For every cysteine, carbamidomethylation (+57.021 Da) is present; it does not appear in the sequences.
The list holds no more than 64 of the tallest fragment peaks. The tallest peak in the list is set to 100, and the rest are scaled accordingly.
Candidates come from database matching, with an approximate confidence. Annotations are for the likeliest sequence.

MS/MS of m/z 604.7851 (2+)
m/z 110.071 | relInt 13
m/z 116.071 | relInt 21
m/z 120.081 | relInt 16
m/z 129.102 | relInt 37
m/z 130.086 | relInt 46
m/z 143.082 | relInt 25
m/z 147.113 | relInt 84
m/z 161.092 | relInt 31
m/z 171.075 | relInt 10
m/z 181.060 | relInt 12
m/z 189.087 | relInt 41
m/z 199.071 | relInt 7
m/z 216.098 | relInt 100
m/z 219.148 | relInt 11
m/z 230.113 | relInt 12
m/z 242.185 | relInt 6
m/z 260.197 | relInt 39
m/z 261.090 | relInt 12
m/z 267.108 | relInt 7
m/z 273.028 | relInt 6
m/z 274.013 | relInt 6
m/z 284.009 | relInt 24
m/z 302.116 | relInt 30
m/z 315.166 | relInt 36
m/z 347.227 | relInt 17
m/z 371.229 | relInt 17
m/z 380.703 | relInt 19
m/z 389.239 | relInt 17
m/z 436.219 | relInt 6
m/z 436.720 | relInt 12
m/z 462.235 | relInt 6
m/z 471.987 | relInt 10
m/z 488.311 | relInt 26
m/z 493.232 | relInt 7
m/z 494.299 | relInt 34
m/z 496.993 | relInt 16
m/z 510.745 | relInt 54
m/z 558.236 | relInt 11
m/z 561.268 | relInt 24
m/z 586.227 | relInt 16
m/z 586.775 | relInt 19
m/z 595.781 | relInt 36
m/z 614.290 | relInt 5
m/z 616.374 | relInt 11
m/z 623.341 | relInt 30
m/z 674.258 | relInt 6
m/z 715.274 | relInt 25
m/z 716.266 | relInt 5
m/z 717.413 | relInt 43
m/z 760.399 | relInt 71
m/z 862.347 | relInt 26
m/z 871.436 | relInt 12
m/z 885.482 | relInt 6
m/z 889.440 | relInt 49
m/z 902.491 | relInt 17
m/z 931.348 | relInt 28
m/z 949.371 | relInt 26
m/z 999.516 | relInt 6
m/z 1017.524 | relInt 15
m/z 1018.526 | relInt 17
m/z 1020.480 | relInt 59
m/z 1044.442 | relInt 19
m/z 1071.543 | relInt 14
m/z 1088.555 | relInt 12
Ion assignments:
y(1)	147.11
y(2)	260.20
y(3)	347.23
y(4)	494.30
y(5)	623.34
y(6)	760.40
y(6)^2	380.70
y(7)	889.44
y(8)	1020.48
y(8)^2	510.75
y(9)^2	561.27
b(2)	189.09
b(5)	586.23
b(6)	715.27
b(7)	862.35
b(8)	949.37
y(1)-H2O	129.10
y(1)-NH3	130.09
y(2)-H2O	242.19
y(7)-H2O	871.44
y(7)-H2O^2	436.22
b(2)-H2O	171.08
b(3)-H2O	302.12
b(9)-H2O	1044.44
a(2)	161.09
a(5)	558.24
precursor-H2O^2	595.78
internal ME	261.09
internal EH	267.11
immonium H	110.07
immonium F	120.08
Proposed peptide: STMEHEFSIK [secure]
Mods: none; Calculated monoisotopic mass: 1207.5543 Da; Error: +1.1 ppm; Explained intensity: 61%; Protein match: Sodium channel and clathrin linker 1 (SCLT1, Q96NL6); Location: 546-555; Order taken from the database: none

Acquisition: Sample source (organism): Homo sapiens. Which fragmentation method? HCD.